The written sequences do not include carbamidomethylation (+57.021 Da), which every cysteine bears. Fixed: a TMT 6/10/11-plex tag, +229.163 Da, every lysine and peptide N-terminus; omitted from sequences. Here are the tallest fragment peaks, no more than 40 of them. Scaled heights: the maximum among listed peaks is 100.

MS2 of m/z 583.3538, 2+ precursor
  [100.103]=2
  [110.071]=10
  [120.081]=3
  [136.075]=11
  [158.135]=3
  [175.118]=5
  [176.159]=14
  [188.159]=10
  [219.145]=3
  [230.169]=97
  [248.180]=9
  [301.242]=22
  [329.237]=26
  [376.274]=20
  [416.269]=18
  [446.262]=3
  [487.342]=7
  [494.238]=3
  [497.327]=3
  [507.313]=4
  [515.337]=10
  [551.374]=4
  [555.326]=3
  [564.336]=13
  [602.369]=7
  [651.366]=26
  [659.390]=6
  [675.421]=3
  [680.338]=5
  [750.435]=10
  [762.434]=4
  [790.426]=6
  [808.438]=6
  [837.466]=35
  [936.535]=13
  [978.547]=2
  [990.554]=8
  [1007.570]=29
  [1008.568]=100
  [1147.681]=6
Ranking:
1. VSVSGMK (99%)
Calculated monoisotopic mass: 1164.6942 Da
Cleavages seen: 6 of 6
Species: Nematostella vectensis
Neutral mass: 1164.693 Da
Assignments:
  [100.103]=2 = ?
  [110.071]=10 = ?
  [120.081]=3 = ?
  [136.075]=11 = ?
  [158.135]=3 = ?
  [175.118]=5 = ?
  [176.159]=14 = ?
  [188.159]=10 = ?
  [219.145]=3 = ?
  [230.169]=97 = intact tag
  [248.180]=9 = ?
  [301.242]=22 = a1
  [329.237]=26 = b1
  [376.274]=20 = y1
  [416.269]=18 = b2
  [446.262]=3 = ?
  [487.342]=7 = a3
  [494.238]=3 = ?
  [497.327]=3 = b3-H2O
  [507.313]=4 = y2
  [515.337]=10 = b3
  [551.374]=4 = ?
  [555.326]=3 = ?
  [564.336]=13 = y3
  [602.369]=7 = b4
  [651.366]=26 = y4
  [659.390]=6 = b5
  [675.421]=3 = ?
  [680.338]=5 = ?
  [750.435]=10 = y5
  [762.434]=4 = a6
  [790.426]=6 = b6
  [808.438]=6 = ?
  [837.466]=35 = y6
  [936.535]=13 = ?
  [978.547]=2 = ?
  [990.554]=8 = ?
  [1007.570]=29 = ?
  [1008.568]=100 = ?
  [1147.681]=6 = ?

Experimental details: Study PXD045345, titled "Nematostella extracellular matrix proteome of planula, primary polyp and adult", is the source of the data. Organism of origin: Nematostella vectensis. Conditions of this sample: material: decellularized mesoglea (extracellular matrix). Protein cleavage by trypsin. MS instrument: Q Exactive.